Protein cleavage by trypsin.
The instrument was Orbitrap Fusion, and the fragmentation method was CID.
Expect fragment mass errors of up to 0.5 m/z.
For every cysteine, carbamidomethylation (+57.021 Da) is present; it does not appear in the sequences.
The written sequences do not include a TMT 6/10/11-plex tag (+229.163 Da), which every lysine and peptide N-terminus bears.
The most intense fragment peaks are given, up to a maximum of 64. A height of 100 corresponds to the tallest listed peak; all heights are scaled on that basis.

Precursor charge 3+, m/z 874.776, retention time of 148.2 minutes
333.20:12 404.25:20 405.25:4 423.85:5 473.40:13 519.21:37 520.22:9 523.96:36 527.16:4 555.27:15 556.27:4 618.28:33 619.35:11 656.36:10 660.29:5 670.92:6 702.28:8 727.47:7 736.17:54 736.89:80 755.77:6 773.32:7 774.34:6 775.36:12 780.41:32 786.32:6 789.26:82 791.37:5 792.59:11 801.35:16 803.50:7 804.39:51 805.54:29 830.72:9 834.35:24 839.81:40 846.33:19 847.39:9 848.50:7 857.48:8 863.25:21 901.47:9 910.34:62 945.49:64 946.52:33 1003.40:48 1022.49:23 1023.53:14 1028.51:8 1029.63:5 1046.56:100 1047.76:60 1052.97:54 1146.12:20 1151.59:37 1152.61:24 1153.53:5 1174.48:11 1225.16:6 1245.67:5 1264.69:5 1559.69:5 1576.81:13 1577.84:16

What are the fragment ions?
y3	333.20
y4	404.25
y5	519.21
y6	618.28
y7	804.39
y9	1022.49
y10	1151.59
y11	1264.69
y14	1576.81
y14++	789.26
y15++	839.81
b4	660.29
b5	775.36
b6	846.33
b6++	423.85
b7	945.49
b7++	473.40
b8++	523.96
b12++	736.89
b13++	801.35
b15++	910.34
b16++	1003.40
b17++	1052.97
b20++	1174.48
y7-H2O	786.32
y8-H2O	857.48
y14-NH3	1559.69
b8-H2O	1028.51
b11-H2O++	670.92
b12-H2O++	727.47
b8 or y19++	1046.56
y4 M+1	405.25
y5 M+1	520.22
y6 M+1	619.35
y7 M+1	805.54
b6 M+1	847.39
b7 M+1	946.52
y9 M+1	1023.53
b8-H2O M+1	1029.63
y10 M+1	1152.61

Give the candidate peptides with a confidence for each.
AVMEDAVTPTNIEFAWVDAGTR (firm, 99%)